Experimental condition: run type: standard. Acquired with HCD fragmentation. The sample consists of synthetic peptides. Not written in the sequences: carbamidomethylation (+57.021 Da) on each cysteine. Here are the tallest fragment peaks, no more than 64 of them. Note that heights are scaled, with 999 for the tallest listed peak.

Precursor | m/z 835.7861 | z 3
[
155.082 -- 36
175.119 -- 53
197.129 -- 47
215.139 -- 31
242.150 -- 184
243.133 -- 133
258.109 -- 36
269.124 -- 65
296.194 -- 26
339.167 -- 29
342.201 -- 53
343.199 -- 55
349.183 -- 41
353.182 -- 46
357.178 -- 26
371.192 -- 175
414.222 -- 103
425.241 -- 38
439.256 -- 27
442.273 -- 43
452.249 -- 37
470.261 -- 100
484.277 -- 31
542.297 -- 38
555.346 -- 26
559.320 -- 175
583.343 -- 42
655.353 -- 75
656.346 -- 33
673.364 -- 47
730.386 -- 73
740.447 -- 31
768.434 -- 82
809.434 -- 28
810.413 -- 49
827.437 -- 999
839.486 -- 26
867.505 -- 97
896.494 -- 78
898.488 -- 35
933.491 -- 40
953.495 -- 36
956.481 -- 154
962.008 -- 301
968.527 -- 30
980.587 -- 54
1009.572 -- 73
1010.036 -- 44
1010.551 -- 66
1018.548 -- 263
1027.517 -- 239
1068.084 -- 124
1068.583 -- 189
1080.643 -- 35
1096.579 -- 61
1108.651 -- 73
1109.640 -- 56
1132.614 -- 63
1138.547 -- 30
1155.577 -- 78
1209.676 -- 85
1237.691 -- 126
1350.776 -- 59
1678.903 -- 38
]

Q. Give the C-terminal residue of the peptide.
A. R, arginine.

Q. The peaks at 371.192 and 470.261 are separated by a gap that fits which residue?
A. Difference 99.069, in line with valine (V) (residue mass 99.068).

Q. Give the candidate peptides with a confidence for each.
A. GALEVLGARIQELQAEPGNPLSSR [firm, 99%]

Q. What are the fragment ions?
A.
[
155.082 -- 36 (int. PG)
175.119 -- 53 (y1)
197.129 -- 47 (unassigned)
215.139 -- 31 (int. LE-CO)
242.150 -- 184 (b3)
243.133 -- 133 (int. LE)
258.109 -- 36 (int. QE)
269.124 -- 65 (int. PGN)
296.194 -- 26 (unassigned)
339.167 -- 29 (unassigned)
342.201 -- 53 (int. LEV)
343.199 -- 55 (a4)
349.183 -- 41 (y3)
353.182 -- 46 (b4-H2O)
357.178 -- 26 (unassigned)
371.192 -- 175 (b4)
414.222 -- 103 (y8(2+))
425.241 -- 38 (unassigned)
439.256 -- 27 (unassigned)
442.273 -- 43 (unassigned)
452.249 -- 37 (b5-H2O)
470.261 -- 100 (b5)
484.277 -- 31 (int. IQEL)
542.297 -- 38 (y5-NH3)
555.346 -- 26 (unassigned)
559.320 -- 175 (y5)
583.343 -- 42 (b6)
655.353 -- 75 (y6-H2O)
656.346 -- 33 (unassigned)
673.364 -- 47 (y6)
730.386 -- 73 (y7)
740.447 -- 31 (unassigned)
768.434 -- 82 (unassigned)
809.434 -- 28 (y8-H2O)
810.413 -- 49 (y8-NH3)
827.437 -- 999 (y8)
839.486 -- 26 (unassigned)
867.505 -- 97 (b9)
896.494 -- 78 (unassigned)
898.488 -- 35 (unassigned)
933.491 -- 40 (y17(2+))
953.495 -- 36 (y18-NH3(2+))
956.481 -- 154 (y9)
962.008 -- 301 (y18(2+))
968.527 -- 30 (unassigned)
980.587 -- 54 (b10)
1009.572 -- 73 (unassigned)
1010.036 -- 44 (y19-NH3(2+))
1010.551 -- 66 (unassigned)
1018.548 -- 263 (y19(2+))
1027.517 -- 239 (y10)
1068.084 -- 124 (y20(2+))
1068.583 -- 189 (y20(2+) iso1)
1080.643 -- 35 (unassigned)
1096.579 -- 61 (unassigned)
1108.651 -- 73 (b11)
1109.640 -- 56 (unassigned)
1132.614 -- 63 (y21(2+))
1138.547 -- 30 (y11-NH3)
1155.577 -- 78 (y11)
1209.676 -- 85 (unassigned)
1237.691 -- 126 (b12)
1350.776 -- 59 (b13)
1678.903 -- 38 (b16)
]

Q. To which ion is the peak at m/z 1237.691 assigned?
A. m/z 1237.691 corresponds to b12, i.e. the first 12 residues (GALEVLGARIQE), charge 1+.

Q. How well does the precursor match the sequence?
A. A theoretical m/z of 835.7855 puts the error at +0.7 ppm.